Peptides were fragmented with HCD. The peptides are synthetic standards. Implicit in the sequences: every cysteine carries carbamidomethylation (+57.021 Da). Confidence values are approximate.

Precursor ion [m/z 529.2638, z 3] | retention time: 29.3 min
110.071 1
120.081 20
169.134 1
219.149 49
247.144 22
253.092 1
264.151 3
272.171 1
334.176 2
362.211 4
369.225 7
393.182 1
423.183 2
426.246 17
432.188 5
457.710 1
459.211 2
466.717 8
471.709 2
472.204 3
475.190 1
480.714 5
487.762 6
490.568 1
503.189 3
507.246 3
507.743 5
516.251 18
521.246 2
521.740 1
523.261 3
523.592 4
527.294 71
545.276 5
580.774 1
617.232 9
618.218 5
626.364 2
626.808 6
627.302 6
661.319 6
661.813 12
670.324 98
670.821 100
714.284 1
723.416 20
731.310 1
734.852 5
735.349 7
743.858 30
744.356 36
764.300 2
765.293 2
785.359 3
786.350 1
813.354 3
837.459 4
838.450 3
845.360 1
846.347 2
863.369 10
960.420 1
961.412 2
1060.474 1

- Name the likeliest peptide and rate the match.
  VFSYDHNPVTGPPR (prob. 0.99)

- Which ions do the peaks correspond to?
  y2: 272.17
y3: 369.23
y4: 426.25
y5: 527.29
y5++: 264.15
y6: 626.36
y7: 723.42
y7++: 362.21
y8: 837.46
y9++: 487.76
y10++: 545.28
y11++: 626.81
y12++: 670.32
y13++: 743.86
b2: 247.14
b3: 334.18
b7: 863.37
b7++: 432.19
b8: 960.42
b8++: 480.71
b10++: 580.77
y12-H2O++: 661.32
y12-NH3++: 661.81
y13-H2O++: 734.85
y13-NH3++: 735.35
b6-H2O: 731.31
b7-H2O: 845.36
b7-NH3: 846.35
b7-H2O++: 423.18
b8-H2O++: 471.71
b8-NH3++: 472.20
b9-H2O++: 521.25
b9-NH3++: 521.74
a2: 219.15
parent-H2O+++: 523.26
parent-NH3+++: 523.59
int DH: 253.09
int SYDH: 503.19
imm H: 110.07
imm F: 120.08
y12++ iso1: 670.82
y13++ iso1: 744.36

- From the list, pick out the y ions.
  y2, y3, y4, y5, y6, y7, y8, y9, y10, y11, y12 and y13.

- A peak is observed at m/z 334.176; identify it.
  What appears at m/z 334.176 is b3, namely the first 3 residues (VFS), charge 1+.

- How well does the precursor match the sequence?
  The theoretical m/z is 529.2634, which gives an error of +0.7 ppm.

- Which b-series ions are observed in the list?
  b2, b3, b7, b8 and b10.